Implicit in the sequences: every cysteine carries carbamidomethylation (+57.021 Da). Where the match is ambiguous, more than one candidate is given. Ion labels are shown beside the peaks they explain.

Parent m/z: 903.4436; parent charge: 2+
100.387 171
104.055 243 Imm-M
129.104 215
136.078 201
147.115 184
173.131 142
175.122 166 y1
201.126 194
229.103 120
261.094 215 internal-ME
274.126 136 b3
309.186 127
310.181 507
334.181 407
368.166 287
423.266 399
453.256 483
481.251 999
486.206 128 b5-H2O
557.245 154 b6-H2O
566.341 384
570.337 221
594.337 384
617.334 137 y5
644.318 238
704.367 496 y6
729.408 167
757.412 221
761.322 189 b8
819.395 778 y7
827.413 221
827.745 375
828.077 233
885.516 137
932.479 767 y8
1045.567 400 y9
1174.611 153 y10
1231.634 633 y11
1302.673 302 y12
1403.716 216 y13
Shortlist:
1. AAMETAGEIIN(deam)SAELER, 0.99
Formula: C74H124N20O30S; Intensity explained: 42%; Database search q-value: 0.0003; Source protein: DEAD-box ATP-dependent RNA helicase CshA (cshA, A0A5F0MT66); Species: Carnobacterium divergens; Neutral mass: 1804.873 Da

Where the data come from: Sample details: material: bacterial cells; medium: meat simulation medium; time: exponential growth phase. The protein sample was treated with trypsin for digestion. Setup: Q Exactive HF-X, HCD.